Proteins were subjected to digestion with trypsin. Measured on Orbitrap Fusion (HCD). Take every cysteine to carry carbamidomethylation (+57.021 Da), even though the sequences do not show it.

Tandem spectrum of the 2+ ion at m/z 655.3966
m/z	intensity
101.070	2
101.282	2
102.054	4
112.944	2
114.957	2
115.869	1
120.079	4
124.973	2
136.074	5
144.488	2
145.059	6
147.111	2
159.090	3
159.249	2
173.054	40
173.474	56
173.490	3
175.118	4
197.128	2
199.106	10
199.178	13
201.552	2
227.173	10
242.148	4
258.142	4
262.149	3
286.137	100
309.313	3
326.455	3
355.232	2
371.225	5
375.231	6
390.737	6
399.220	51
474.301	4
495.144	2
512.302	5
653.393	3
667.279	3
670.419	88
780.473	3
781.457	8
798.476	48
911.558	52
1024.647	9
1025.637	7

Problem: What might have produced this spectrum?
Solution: (carb)-ELLLQPVVISR
Reliability: 90%
Not ruled out: none

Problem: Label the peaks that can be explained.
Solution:
mz,ion
286.137,b2
670.419,y6
911.558,y8
399.220,b3
798.476,y7
173.054,b1
199.178,internal LL-28
227.173,internal LL
1024.647,y9
781.457,y7-17
145.059,a1
375.231,y3
390.737,y7-18^2
371.225,a3
512.302,b4
474.301,y4
242.148,internal LQ
175.118,y1
102.054,immonium E
258.142,a2
262.149,y2
780.473,y7-18
653.393,y6-17
355.232,internal LLQ
197.128,internal PV
101.070,immonium Q

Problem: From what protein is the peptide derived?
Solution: Actin-related protein 2/3 complex subunit 4 (H4Q32_023650, A0ABQ8M906), residues 96 to 106; the same sequence is also encoded elsewhere (other genes: 2).